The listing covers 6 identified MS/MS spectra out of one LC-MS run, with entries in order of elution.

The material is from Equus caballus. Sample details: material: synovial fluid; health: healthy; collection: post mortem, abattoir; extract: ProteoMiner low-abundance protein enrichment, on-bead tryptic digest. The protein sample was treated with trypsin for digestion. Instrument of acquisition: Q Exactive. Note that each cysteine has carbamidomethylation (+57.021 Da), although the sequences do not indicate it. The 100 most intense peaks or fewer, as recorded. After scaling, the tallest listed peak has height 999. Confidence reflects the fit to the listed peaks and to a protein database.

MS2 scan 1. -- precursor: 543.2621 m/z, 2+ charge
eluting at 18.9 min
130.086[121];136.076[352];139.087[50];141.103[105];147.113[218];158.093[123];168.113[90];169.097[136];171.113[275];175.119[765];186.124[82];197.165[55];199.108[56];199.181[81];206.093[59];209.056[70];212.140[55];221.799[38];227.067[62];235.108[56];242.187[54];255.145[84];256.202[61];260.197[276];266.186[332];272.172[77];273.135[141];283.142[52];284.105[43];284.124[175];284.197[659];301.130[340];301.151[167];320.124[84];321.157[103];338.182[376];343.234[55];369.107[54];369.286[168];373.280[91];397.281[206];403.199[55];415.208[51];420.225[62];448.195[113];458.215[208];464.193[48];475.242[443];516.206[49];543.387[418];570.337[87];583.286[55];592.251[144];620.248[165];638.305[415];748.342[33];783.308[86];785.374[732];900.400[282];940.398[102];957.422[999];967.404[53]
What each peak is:
- Imm-Y, 136.08
- y1-NH3, 158.09
- b2-H2O, 168.11
- b2-NH3, 169.10
- y1, 175.12
- b2, 186.12
- YH-CO internal, 273.14
- b3-H2O, 283.14
- b3-NH3, 284.12
- YH internal, 301.13
- b3, 301.15
- GDF internal, 320.12
- y2-NH3, 321.16
- y2, 338.18
- FYH internal, 448.20
- y3-NH3, 458.22
- YHY internal, 464.19
- y3, 475.24
- y4, 638.31
- b6, 748.34
- y5, 785.37
- y6, 900.40
- y7-NH3, 940.40
- y7, 957.42
Proposed sequence: KGDFYHYR
Conf.: 0.99

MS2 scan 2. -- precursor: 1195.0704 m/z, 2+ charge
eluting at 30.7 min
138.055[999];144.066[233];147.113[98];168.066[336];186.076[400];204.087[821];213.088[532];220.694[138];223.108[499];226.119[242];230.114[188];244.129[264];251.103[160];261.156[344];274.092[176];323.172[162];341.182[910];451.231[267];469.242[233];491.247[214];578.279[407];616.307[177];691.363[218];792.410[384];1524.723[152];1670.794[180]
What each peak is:
- y1, 147.11
- a2, 223.11
- y2-NH3, 244.13
- b2, 251.10
- y2, 261.16
- PDK internal, 341.18
- PDKQ internal, 469.24
- y4, 491.25
- y5, 578.28
- PDKQF internal, 616.31
- y6, 691.36
- y7, 792.41
- y15, 1670.79
Proposed sequence: SYPDKQFTYSSGHVTLSTENK
Conf.: 0.90

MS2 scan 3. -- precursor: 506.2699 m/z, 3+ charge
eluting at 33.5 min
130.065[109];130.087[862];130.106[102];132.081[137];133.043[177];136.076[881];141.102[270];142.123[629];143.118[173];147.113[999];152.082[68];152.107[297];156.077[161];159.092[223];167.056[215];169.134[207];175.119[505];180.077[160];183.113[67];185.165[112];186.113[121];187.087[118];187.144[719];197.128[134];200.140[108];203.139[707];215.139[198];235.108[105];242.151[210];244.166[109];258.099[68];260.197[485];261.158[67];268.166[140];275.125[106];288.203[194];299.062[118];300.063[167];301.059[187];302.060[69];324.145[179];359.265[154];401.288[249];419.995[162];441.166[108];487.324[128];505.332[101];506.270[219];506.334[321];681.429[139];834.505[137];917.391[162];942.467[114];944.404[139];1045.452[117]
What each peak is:
- y1-NH3, 130.09
- Imm-C(cam), 133.04
- y1, 147.11
- a2, 187.14
- b2-H2O, 197.13
- b2, 215.14
- y4²⁺, 244.17
- y2, 260.20
- y3, 359.27
- y4, 487.32
- precursor³⁺, 506.27
- y7, 834.51
- b8, 917.39
Proposed sequence: LTCGNHSFIQVIK
Conf.: 0.99

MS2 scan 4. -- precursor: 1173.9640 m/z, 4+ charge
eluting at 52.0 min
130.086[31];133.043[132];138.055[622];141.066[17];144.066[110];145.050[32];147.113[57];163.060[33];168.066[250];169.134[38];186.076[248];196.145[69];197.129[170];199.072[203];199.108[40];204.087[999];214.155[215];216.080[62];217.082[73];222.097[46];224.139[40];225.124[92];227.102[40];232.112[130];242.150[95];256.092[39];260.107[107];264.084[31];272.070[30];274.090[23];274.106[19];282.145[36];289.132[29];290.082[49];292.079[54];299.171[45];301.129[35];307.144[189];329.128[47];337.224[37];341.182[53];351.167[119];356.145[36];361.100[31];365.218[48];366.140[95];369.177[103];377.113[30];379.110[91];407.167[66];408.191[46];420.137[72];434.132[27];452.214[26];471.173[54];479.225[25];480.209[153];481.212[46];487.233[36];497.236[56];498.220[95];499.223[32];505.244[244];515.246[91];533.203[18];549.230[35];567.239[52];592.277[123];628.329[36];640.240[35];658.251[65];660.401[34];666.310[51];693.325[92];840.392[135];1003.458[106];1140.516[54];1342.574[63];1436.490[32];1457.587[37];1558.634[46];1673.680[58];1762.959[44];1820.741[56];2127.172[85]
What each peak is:
- y1-NH3, 130.09
- Imm-C(cam), 133.04
- y1, 147.11
- a2, 214.16
- b2-H2O, 224.14
- b2-NH3, 225.12
- b2, 242.15
- GSE-H2O internal, 256.09
- GSE internal, 274.11
- b3-NH3, 282.15
- y2-H2O, 289.13
- b3, 299.17
- y2, 307.14
- PEE internal, 356.15
- CMS-H2O internal, 361.10
- b4-NH3, 369.18
- SEC internal, 377.11
- CMS internal, 379.11
- y3, 408.19
- CVC internal, 420.14
- GSEC internal, 434.13
- PEED internal, 471.17
- y4-H2O, 487.23
- b5-H2O, 497.24
- b5-NH3, 498.22
- YFTS internal, 499.22
- y4, 505.24
- b5, 515.25
- y5, 592.28
- b6-NH3, 658.25
- y6, 693.33
- y7, 840.39
- y8, 1003.46
- y9, 1140.52
- y11, 1342.57
- y14, 1673.68
- y15, 1820.74
Proposed sequence: QLGSECVCMSPEEDCSHYSEDLCVFDTDSDHYFTSPTCK
Conf.: 0.90

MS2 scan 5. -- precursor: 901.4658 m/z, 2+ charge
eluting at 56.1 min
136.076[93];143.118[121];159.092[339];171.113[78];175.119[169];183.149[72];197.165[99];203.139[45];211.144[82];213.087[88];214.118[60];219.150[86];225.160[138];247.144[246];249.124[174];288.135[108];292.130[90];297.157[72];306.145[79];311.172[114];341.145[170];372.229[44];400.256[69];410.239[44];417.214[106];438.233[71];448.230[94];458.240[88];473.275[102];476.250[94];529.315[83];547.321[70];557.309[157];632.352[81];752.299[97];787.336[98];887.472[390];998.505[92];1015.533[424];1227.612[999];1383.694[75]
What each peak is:
- a2, 143.12
- Imm-W, 159.09
- b2, 171.11
- y1, 175.12
- PD internal, 213.09
- FT internal, 249.12
- FTG-H2O internal, 288.14
- FTG internal, 306.15
- PDQ internal, 341.15
- y3, 448.23
- b5-H2O, 458.24
- b5, 476.25
- b6-H2O, 557.31
- y5, 632.35
- y8, 887.47
- y9-NH3, 998.51
- y9, 1015.53
- y11, 1227.61
- y13, 1383.69
Proposed sequence: GLFTGVPDQPSAAISWR
Conf.: 0.99

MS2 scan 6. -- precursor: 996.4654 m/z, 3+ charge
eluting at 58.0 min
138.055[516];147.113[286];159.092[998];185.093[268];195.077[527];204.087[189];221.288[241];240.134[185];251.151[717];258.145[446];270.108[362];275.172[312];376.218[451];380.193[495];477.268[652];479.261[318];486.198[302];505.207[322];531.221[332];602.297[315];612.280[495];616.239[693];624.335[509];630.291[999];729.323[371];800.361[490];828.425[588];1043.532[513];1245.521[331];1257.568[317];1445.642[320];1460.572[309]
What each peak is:
- y1, 147.11
- PS internal, 185.09
- y2-NH3, 258.15
- PGD internal, 270.11
- y2, 275.17
- y3, 376.22
- y4, 477.27
- b6, 531.22
- a7, 602.30
- b7-H2O, 612.28
- PGDSMQ internal, 616.24
- y5, 624.34
- b7, 630.29
- y7, 828.43
- b13, 1245.52
- y11, 1257.57
- y13, 1445.64
Proposed sequence: MGPSSAVPGDSMQLAITSGNEEGFFTTQK
Conf.: 0.90